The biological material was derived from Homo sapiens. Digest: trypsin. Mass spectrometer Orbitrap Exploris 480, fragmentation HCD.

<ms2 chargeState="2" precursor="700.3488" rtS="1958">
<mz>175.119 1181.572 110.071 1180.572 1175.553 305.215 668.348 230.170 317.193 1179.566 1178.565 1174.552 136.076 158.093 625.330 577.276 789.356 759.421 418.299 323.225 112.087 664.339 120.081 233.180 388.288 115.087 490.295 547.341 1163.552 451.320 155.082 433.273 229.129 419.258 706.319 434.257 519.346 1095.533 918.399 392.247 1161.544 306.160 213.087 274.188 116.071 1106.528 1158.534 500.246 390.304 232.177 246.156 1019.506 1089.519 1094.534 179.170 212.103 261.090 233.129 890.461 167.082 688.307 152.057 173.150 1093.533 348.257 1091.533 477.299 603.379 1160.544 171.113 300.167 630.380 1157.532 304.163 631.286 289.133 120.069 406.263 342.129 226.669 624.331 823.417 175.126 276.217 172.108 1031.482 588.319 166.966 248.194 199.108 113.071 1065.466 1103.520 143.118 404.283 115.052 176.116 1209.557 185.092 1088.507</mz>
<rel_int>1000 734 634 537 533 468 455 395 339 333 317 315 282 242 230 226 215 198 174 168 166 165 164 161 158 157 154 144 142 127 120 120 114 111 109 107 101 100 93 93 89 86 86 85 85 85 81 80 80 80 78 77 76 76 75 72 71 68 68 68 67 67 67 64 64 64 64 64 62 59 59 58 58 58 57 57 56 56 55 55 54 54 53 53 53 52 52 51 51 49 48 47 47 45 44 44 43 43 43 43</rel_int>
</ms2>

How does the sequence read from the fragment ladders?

For the precursor at m/z 700.3488 in charge state 2+, the neutral mass is 1398.683 Da.

y ions: C-terminus first, starting mass water plus a proton (19.018):
y1 175.119: +156.101 = R
y2 246.156: +71.037 = A
y3 317.193: +71.037 = A
y5 577.276: +260.083 = a gap, perhaps E + M
y6 706.319: +129.043 = E
MH+ minus the last y ion: 693.37 = a stretch that the mass alone does not identify

Stepping through the b ions from the N-terminus, beginning from a proton (1.007):
b1 418.299: +417.292 = L/I with the terminal +304.21
b2 547.341: +129.042 = E
b4 823.417: +276.076 = a gap, perhaps E + M(+15.99)

The complement of y 706.319 lies 147.04 from b 547.341: M(+15.99)

Combined: [+304.2071]-LEM[+15.9949]E[260.083 Da]AAR. These steps give only the mass of each gap. L stands for leucine or isoleucine, which have the same mass.

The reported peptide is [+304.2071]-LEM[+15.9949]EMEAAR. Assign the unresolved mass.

ME accounts for the 260.083 gap (calc. 260.083).
The peptide's calculated mass is 1398.681 Da.

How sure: near certain, 99%
Labelled peaks: 112.087 -> R-NH3 immonium, 158.093 -> y1-NH3+, 175.119 -> y1+, 229.129 -> y2-NH3+, 246.156 -> y2+, 300.167 -> y3-NH3+, 305.215 -> cleaved tag, 317.193 -> y3+, 390.304 -> a1+, 418.299 -> b1+, 519.346 -> a2+, 547.341 -> b2+, 577.276 -> y5+, 630.380 -> b3-CH4SO+, 668.348 -> parent-CH4SO++, 688.307 -> y6-H2O+, 706.319 -> y6+, 759.421 -> b4-CH4SO+, 789.356 -> y7-CH4SO+, 823.417 -> b4+, 890.461 -> b5-CH4SO+, 918.399 -> y8-CH4SO+, 1019.506 -> b6-CH4SO+